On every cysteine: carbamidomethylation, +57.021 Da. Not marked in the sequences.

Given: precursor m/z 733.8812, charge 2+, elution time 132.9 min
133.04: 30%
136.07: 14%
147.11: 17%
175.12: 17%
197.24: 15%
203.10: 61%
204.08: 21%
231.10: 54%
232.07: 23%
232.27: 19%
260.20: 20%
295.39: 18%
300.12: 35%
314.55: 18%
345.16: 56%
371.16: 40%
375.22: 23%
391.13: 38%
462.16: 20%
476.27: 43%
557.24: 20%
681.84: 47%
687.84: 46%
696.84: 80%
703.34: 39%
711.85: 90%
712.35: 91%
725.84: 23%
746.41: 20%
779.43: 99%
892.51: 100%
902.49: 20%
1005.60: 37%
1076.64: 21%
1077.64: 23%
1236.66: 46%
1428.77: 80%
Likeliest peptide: TECALLGFVTDLK - almost certain
PTMs: only the fixed ones | Formula: C65H107N15O21S | Monoisotopic mass: 1465.7487 Da | Mass error: -0.6 ppm | Cleavages seen: 9 of 12 | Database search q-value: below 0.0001 | Protein: Plasma membrane calcium-transporting ATPase 4 (ATP2B4, P23634) | Precursor neutral mass: 1465.748 Da | Order not fixed by the main ion series: T1-E2, G7-V9
Annotation:
y1 147.11
y2 260.20
y3 375.22
y4 476.27
y7 779.43
y8 892.51
y9 1005.60
y10 1076.64
y11 1236.66
b2 231.10
b3 391.13
b4 462.16
b5-H2O 557.24
a2 203.10
internal CA-CO 204.08
internal CA 232.07
internal CAL 345.16
imm C(cam) 133.04
y10 M+1 1077.64

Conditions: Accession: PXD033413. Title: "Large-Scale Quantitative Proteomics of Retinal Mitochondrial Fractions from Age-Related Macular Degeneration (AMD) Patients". Species: Homo sapiens. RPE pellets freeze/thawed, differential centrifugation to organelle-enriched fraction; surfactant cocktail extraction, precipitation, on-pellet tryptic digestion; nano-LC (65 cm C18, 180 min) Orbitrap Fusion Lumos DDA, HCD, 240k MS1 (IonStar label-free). Recorded for this sample: material: retinal pigment epithelium, organelle-enriched fraction; clinical group: early AMD (Minnesota Grading System stage 2). The enzyme used for digestion was trypsin. What were the spectra measured on? Orbitrap Fusion Lumos.